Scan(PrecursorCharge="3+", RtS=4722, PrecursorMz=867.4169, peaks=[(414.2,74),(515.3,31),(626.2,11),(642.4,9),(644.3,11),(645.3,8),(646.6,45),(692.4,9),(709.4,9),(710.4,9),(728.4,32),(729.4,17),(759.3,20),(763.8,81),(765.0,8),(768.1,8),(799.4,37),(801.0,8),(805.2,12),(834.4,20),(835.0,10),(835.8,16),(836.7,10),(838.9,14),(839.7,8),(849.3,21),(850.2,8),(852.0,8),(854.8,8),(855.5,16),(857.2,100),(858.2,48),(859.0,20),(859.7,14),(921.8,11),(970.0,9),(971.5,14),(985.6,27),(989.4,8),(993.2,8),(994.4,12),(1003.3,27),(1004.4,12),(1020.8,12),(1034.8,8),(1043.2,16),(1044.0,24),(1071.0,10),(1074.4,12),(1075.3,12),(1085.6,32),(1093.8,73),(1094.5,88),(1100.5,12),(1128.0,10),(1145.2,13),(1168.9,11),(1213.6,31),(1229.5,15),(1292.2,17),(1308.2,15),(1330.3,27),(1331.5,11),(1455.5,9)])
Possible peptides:
#1 (tmt)-GPEESQPPQLYAAEDDETPAAR: 0.99
Mass error: +1.8 ppm; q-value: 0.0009; Protein: Exosome complex component MTR3 (Exosc6, Q8BTW3); Location: 10-31; Species: Mus musculus; Observed mass: 2599.229 Da
Annotated peaks:
m/z 414.2: y4
m/z 515.3: y5
m/z 626.2: y6-H2O
m/z 642.4: b4
m/z 644.3: y6
m/z 728.4: b11++
m/z 759.3: y7
m/z 763.8: b12++
m/z 799.4: b13++
m/z 854.8: b14-H2O++
m/z 857.2: b6
m/z 858.2: b6 M+1
m/z 921.8: b15++
m/z 970.0: b16-H2O++
m/z 1003.3: y9
m/z 1004.4: y9 M+1
m/z 1074.4: y10
m/z 1093.8: b18++
m/z 1213.6: b21++
m/z 1455.5: b11

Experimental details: Species listed for the study: Homo sapiens and Mus musculus. Recorded for this sample: material: hippocampus; tmt channels: Ubqln2 knockout and wild type littermates mixed; method: TMT10-plex SPS-MS3, Orbitrap Fusion; fraction: 4. The protease used was trypsin. For these spectra the fragmentation method was CID. Fragment m/z values are accurate only to about 0.5.